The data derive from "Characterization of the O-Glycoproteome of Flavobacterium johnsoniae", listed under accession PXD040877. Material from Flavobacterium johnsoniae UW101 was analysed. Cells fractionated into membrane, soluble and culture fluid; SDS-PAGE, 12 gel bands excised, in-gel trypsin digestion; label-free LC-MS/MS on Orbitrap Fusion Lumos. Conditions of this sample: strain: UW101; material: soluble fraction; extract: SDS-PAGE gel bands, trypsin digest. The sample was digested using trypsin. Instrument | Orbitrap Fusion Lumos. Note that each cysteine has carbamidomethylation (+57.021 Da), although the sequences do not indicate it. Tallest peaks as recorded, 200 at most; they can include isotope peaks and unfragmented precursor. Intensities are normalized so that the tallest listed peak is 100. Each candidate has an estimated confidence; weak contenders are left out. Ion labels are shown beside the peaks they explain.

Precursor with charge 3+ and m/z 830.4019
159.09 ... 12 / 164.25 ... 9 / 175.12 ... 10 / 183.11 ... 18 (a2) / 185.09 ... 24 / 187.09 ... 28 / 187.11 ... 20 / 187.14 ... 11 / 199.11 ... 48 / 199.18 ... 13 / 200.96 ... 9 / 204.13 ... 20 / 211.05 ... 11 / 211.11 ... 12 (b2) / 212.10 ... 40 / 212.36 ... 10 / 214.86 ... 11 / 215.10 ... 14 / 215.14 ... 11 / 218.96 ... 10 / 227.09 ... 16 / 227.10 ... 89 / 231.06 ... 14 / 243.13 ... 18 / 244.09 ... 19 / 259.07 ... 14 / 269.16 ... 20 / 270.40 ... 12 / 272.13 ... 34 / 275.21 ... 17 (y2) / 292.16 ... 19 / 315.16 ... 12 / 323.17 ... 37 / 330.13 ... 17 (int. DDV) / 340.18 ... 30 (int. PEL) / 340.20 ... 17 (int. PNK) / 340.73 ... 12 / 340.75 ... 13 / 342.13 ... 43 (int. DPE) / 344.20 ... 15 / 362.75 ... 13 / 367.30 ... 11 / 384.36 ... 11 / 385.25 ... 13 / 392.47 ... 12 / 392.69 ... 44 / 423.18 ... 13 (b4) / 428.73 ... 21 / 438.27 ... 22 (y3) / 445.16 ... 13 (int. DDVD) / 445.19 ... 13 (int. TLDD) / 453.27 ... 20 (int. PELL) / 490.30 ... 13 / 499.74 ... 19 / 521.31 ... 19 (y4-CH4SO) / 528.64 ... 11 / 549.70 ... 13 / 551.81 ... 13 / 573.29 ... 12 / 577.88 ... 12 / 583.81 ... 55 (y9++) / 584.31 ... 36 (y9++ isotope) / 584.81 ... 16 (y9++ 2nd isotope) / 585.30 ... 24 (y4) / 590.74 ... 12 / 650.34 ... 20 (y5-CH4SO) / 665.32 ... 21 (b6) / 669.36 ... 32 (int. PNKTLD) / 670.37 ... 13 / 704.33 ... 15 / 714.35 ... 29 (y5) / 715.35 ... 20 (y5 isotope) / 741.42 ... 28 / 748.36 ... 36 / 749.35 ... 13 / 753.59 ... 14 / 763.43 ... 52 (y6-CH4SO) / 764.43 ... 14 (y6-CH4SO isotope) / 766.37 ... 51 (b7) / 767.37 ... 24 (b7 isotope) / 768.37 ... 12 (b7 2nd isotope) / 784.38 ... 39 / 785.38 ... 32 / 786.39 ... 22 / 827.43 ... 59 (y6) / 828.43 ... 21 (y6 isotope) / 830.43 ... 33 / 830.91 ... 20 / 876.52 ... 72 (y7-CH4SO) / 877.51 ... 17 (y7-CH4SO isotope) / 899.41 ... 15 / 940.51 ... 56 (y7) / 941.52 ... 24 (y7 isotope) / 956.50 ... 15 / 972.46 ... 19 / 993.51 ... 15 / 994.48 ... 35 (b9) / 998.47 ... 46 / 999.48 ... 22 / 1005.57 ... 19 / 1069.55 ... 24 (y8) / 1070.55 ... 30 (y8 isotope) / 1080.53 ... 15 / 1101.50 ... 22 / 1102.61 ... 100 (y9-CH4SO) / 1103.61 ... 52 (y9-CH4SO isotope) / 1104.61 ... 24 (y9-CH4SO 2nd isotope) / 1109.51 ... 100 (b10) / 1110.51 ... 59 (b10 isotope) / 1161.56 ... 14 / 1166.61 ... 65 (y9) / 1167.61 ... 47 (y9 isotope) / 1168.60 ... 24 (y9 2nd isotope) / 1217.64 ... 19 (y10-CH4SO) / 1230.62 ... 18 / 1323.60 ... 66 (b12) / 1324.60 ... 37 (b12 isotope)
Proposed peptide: [Gln->pyro-Glu]-QVDPNKTLDDVDPELLEM[Oxidation]YKK - 99%
Bonds covered: 14 of 20; Order not fixed by the main ion series: Q1-V2, D3-P4, N5-K6, L8-D9, V11-D12